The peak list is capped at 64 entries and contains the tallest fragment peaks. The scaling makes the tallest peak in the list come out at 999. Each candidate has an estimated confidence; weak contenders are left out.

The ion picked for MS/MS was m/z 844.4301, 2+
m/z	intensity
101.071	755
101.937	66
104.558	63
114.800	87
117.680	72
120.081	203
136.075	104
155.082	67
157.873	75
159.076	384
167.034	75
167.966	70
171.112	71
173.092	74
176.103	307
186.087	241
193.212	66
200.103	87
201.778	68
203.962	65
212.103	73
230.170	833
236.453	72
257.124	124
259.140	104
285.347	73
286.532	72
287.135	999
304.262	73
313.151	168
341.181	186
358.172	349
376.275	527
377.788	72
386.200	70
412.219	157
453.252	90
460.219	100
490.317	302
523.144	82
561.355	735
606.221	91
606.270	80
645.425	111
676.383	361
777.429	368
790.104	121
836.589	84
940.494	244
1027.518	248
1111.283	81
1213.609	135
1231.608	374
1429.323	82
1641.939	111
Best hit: TGQAVGFSYTDANK[TMT6plex]
ID confidence: 99%
Precursor mass error: +2.4 ppm
Share of listed intensity explained: 70%
Bond coverage: 11 of 13
Residues the ladder does not order: T1-G2, G6-F7
Explained peaks:
101.071  imm(Q)
120.081  imm(F)
136.075  imm(Y)
159.076  b2
171.112  int. AV
186.087  int. GQ
200.103  int. QA
230.170  intact tag
257.124  int. GQA
259.140  a3
287.135  b3
358.172  b4
376.275  y1
490.317  y2
561.355  y3
676.383  y4
777.429  y5
940.494  y6
1027.518  y7
1213.609  y9-H2O
1231.608  y9

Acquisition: The sample originates from Oryctolagus cuniculus. For digestion, trypsin was used. Acquisition details: instrument Q Exactive, fragmentation HCD.